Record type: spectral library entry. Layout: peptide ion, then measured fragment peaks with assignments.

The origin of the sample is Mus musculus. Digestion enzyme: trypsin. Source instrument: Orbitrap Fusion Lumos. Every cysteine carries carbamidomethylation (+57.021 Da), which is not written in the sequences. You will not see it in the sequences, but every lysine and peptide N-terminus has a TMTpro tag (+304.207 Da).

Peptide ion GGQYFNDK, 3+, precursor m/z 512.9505
101.072		2 (imm Q)
103.054		2
110.071		3
119.050		2
120.081		100 (imm F)
136.076		75 (imm Y)
173.150		2
175.120		2
194.648		1
202.084		1
217.098		3
230.171		9
233.182		1
240.099		3
245.091		2
247.110		2
260.165		1
262.119		2 (internal FN)
274.161		1
283.147		4
305.216		10 (tag ion)
323.669		1
333.186		1
362.237		6 (b1)
388.292		6
391.266		1 (a2)
419.259		15 (b2)
436.286		15
450.319		1
451.322		23 (y1)
518.319		1
519.324		19 (a3)
546.316		4
547.318		65 (b3)
566.349		14 (y2)
576.334		1
663.366		10 (y3-NH3)
665.364		3
680.392		13 (y3)
682.386		18 (a4)
693.354		2 (b4-NH3)
709.381		2
710.224		1
710.383		24 (b4)
810.436		2 (y4-NH3)
826.429		1
827.466		2 (y4)
829.461		1
869.442		1
870.434		1
P(correct): 0.99